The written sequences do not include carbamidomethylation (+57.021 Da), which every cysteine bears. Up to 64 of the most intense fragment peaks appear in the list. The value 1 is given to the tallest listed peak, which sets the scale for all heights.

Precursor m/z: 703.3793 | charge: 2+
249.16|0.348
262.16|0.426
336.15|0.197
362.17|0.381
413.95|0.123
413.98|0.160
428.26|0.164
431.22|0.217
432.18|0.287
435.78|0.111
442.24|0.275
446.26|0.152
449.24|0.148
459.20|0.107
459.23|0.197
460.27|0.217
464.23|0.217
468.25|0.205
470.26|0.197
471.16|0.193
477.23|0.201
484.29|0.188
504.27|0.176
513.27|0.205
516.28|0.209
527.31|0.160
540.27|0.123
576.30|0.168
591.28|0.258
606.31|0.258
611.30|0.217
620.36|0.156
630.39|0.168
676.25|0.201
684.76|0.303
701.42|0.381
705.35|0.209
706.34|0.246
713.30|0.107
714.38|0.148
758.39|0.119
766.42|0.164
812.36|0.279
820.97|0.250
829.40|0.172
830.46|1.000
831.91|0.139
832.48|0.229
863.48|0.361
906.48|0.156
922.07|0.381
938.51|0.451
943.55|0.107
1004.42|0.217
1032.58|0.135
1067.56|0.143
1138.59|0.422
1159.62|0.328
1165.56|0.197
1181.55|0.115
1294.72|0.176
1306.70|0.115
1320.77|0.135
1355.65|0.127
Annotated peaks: y8 = 830.46, b3 = 362.17, y7 = 701.42, y11 = 1159.62, b6 = 705.35, b8-H2O = 829.40, b5 = 576.30, y6 = 630.39, y4 = 446.26, y12 = 1306.70, y9 = 943.55
Peptide: VFDTLEAAIADLK
Posterior probability: 99%
Not ruled out: none in contention
Modified residues: none
Cleavages seen: 8 of 12
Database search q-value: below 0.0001
Organism: Caulobacter vibrioides
Residues the ladder does not order: A8-I9, A10-K13

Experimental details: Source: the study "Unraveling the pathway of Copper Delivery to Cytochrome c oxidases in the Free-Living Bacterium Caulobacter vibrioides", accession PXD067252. Biological source: Caulobacter vibrioides NA1000. Experimental condition: strain: NA1000; material: whole cells. Digestion protease: trypsin. The peptides were measured on timsTOF Pro.